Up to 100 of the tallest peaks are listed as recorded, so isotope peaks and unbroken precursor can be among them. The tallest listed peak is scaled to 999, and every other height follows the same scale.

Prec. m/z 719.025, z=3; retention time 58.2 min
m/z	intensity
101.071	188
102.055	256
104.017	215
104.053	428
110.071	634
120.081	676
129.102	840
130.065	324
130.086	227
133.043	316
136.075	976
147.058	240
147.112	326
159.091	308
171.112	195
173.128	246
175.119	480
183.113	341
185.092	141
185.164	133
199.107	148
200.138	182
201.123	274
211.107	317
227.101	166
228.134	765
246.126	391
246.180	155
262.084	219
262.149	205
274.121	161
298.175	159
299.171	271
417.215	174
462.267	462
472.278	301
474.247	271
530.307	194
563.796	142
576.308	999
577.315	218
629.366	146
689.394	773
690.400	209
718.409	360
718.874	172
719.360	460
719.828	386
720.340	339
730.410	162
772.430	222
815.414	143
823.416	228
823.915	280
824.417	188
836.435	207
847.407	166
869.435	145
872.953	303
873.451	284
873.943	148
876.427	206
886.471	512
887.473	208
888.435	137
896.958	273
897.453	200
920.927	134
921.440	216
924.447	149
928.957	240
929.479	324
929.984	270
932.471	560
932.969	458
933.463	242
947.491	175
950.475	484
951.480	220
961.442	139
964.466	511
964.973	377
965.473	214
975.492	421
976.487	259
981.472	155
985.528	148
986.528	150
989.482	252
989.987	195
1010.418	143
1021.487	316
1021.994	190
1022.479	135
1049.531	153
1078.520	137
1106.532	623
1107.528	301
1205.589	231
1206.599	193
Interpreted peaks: E immonium at 102.055, M immonium at 104.053, Y immonium at 136.075, internal SL-CO at 173.128, y1 at 175.119, internal SL-H2O at 183.113, a2 at 200.138, internal SL at 201.123, b2-NH3 at 211.107, b2 at 228.134, internal NM(+15.99) at 262.084, y2 at 262.149, b3 at 299.171, y4 at 462.267, y5 at 576.308, y5 13C at 577.315, y6 at 689.394, y6 13C at 690.400, y7-CH4SO at 772.430, y7 at 836.435, b14++ at 847.407, b7 at 876.427, y8-CH4SO at 886.471, y8-CH4SO 13C at 887.473, y15-CH4SO++ at 896.958, y15-CH4SO++ 13C at 897.453, y15++ at 928.957, y8-H2O at 932.471, a8 at 947.491, y8 at 950.475, y8 13C at 951.480, y16++ at 964.466, y16++ 13C at 964.973, y16++ 13C2 at 965.473, b8 at 975.492, b8 13C at 976.487, y17++ at 1021.487, y17++ 13C at 1021.994, y9 at 1049.531, b9 at 1106.532, b9 13C at 1107.528, b10 at 1205.589, b10 13C at 1206.599
Proposed sequence: LNAYEREVMVNM(+15.99)LNSLSR (99%)
Modified residues: oxidation on M12
Theoretical neutral mass: 2154.0562 Da
Matched intensity: 52%
Backbone bonds with an ion: 13 of 17
Species: Homo sapiens
Precursor neutral mass: 2154.053 Da

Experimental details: This one is from Homo sapiens. Sample details: material: ejaculated spermatozoa. Proteins were proteolysed with trypsin. MS/MS fragmentation: HCD.